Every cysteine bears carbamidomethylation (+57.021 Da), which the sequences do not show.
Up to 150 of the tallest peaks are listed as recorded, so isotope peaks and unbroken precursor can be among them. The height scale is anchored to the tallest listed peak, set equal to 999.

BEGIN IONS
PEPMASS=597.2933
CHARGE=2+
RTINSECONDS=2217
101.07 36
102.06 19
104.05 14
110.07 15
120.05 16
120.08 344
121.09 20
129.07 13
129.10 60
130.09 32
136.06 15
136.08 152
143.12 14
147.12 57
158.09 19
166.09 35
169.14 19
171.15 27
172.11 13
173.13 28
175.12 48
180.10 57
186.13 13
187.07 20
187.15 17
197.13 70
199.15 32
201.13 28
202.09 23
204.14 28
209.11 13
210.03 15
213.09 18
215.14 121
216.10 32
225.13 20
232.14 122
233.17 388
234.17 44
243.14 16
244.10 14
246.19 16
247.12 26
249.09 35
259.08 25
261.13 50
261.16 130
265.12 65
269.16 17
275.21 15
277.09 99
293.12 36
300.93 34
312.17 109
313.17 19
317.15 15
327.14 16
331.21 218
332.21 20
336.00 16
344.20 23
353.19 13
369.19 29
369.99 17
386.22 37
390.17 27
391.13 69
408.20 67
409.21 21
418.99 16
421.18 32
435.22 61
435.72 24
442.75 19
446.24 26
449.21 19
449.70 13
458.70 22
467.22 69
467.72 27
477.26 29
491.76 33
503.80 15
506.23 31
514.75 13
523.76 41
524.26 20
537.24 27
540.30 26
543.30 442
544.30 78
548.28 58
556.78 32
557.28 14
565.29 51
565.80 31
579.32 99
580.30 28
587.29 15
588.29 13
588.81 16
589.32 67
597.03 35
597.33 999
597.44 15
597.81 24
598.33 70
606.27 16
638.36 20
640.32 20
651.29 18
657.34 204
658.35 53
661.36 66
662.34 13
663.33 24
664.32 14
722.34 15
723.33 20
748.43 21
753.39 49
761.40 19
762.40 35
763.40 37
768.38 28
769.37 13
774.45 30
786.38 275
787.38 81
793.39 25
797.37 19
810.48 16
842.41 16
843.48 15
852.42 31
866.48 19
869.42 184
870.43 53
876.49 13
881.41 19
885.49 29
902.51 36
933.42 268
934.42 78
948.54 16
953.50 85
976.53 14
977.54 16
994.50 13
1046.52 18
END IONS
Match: FLM[Oxidation]ENPDVGR
Confidence in the match: 99%
Modifications: oxidation on M3 | Molecular formula: C51H80N14O17S | Monoisotopic mass: 1192.5547 Da | Mass error: +14.6 ppm | Bonds covered: 9 of 9 | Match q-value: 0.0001 | Protein's organism: Brochothrix thermosphacta | Precursor neutral mass: 1192.572 Da | Order taken from the database: none
Explained peaks: 543.30 -> y5+ | 233.17 -> a2+ | 120.08 -> immonium F | 786.38 -> y7+ | 933.42 -> y8+ | 331.21 -> y3+ | 657.34 -> y6+ | 869.42 -> y8-CH4SO+ | 261.16 -> b2+ | 232.14 -> y2+ | 277.09 -> int. M[Oxidation]E | 787.38 -> y7+ isotope | 934.42 -> y8+ isotope | 544.30 -> y5+ isotope | 467.22 -> y8++ | 391.13 -> int. M[Oxidation]EN | 408.20 -> b3+ | 435.22 -> y8-CH4SO++ | 658.35 -> y6+ isotope | 870.43 -> y8-CH4SO+ isotope | 565.29 -> p-CH4SO++ | 261.13 -> int. LM[Oxidation] | 175.12 -> y1+ | 234.17 -> a2+ isotope | 523.76 -> y9++ | 249.09 -> int. M[Oxidation]E-CO | 491.76 -> y9-CH4SO++ | 565.80 -> p-CH4SO++ isotope | 768.38 -> y7-H2O+ | 537.24 -> b4+ | 467.72 -> y8++ isotope | 390.17 -> int. LM[Oxidation]E | 446.24 -> y4+ | 259.08 -> int. M[Oxidation]E-H2O | 435.72 -> y8-CH4SO++ isotope | 344.20 -> b3-CH4SO+ | 458.70 -> y8-NH3++ | 121.09 -> immonium F isotope | 524.26 -> y9++ isotope | 640.32 -> y6-NH3+ | 158.09 -> y1-NH3+ | 102.06 -> immonium E | 651.29 -> b5+ | 1046.52 -> y9+ | 213.09 -> int. PD | 327.14 -> int. NPD | 587.29 -> b5-CH4SO+ | 104.05 -> immonium M | 514.75 -> y9-H2O++

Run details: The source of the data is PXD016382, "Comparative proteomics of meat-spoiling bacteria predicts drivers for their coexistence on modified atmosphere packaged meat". The sample: material: bacterial cells; medium: meat simulation medium; time: exponential growth phase. Digestion enzyme: trypsin. The instrument in this experiment was Q Exactive HF-X; ions were fragmented by HCD.